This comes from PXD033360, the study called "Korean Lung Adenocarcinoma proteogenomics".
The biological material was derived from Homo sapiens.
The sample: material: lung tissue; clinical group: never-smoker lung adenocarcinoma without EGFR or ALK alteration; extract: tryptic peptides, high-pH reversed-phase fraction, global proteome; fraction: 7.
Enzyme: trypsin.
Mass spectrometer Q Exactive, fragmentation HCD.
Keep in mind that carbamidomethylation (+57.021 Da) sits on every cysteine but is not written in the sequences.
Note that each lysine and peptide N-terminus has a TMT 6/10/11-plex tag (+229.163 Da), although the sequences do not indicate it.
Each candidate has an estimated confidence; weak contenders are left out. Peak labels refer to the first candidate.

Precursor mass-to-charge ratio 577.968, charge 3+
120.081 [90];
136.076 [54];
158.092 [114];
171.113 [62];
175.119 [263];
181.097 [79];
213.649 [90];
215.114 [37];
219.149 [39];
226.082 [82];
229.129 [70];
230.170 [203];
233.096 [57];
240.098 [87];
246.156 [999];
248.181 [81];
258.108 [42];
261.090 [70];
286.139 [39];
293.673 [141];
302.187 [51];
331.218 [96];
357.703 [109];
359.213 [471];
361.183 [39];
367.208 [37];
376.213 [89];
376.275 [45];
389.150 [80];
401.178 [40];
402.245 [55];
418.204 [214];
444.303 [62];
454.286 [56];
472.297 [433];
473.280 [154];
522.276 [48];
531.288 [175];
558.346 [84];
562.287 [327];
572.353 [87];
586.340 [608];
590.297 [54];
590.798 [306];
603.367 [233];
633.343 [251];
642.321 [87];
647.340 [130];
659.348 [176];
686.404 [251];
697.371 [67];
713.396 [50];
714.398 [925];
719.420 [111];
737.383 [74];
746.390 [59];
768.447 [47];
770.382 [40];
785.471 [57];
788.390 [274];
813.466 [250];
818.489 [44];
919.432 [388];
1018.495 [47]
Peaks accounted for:
y1 +R 175.12
y2 +A 246.16
y3 +D 361.18
y3++ 181.10
y4 +G 418.20
y5 +L 531.29
y6 +Q 659.35
y7 +E 788.39
y8 +M 919.43
y9 +V 1018.50
b1 +E 359.21
b2 +L 472.30
b3 +N 586.34
b4 +Q 714.40
b5 +V 813.47
y1-NH3 158.09
y2-NH3 229.13
y4-NH3 401.18
y6-NH3 642.32
y7-H2O 770.38
b2-H2O 454.29
b4-NH3 697.37
a1 331.22
a2 444.30
a3 558.35
a4 686.40
a5 785.47
int. LG 171.11
int. ME-CO 233.10
int. EQ-H2O 240.10
int. EQ 258.11
int. ME 261.09
int. LGD 286.14
int. MEQ 389.15
tag ion 230.17
Leading candidate: ELNQVMEQLGDAR 0.99
PTMs: only the fixed ones
Formula: C69[13C]4H123N20[15N]O25S
Intensity explained: 70%
Neutral mass: 1730.882 Da
Stretches of unproven order: none